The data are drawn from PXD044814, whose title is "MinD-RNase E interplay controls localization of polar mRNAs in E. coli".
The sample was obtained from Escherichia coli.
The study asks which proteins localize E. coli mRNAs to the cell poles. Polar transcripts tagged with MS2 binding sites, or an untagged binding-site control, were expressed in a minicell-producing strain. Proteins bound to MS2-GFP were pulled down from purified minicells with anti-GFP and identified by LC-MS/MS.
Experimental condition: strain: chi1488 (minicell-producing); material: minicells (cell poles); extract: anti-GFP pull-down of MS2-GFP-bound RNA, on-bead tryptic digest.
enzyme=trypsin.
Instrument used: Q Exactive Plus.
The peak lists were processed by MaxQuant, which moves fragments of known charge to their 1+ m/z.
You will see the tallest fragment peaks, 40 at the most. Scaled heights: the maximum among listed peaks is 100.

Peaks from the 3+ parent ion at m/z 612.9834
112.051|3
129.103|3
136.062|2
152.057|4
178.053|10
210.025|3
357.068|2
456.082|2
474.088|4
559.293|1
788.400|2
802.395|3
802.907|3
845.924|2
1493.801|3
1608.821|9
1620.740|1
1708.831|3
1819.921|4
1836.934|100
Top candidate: LDDGRIYQRPFGGQSK
Confidence: high, 90%
Chemical formula: C80H125N25O25
Intensity explained: 75%
Bond coverage: 5 of 15
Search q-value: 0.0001
Organism: Escherichia coli
Precursor neutral mass: 1835.928 Da
Residues the ladder does not order: L1-D2, G4-R9, P10-Q14
Ion assignments:
y1-H2O: 129.103
b9²⁺: 559.293
b14²⁺: 802.395
b15²⁺: 845.924
y13: 1493.801
y14: 1608.821
prec: 1836.934